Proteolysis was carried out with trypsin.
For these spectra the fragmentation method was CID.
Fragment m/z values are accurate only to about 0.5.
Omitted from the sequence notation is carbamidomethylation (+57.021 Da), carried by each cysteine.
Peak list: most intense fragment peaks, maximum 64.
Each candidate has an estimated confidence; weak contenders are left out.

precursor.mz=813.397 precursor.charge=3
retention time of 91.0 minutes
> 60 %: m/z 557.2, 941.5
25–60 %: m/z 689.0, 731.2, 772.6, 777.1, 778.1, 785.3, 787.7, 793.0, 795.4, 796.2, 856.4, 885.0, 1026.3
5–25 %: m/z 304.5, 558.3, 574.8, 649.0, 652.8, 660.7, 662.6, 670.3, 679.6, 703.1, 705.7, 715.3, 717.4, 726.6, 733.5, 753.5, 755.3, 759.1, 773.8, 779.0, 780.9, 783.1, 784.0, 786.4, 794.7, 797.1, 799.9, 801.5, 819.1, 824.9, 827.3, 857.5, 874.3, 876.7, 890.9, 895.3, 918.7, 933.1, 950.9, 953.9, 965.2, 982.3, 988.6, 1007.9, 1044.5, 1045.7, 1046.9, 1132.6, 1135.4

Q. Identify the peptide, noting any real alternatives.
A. VDKETMDMLAFLGMADLPGVER - secure, 99%

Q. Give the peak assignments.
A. 557.2 y5+ | 558.3 y5+ 13C | 652.8 y12++ | 670.3 y6+ | 717.4 b13-H2O++ | 726.6 b13++ | 785.3 y7+ | 786.4 y7+ 13C | 827.3 b15++ | 856.4 y8+ | 857.5 y8+ 13C | 885.0 b16++ | 941.5 b17++ | 1044.5 y10+ | 1132.6 b21++

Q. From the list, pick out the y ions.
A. y5, y6, y7, y8, y10 and y12.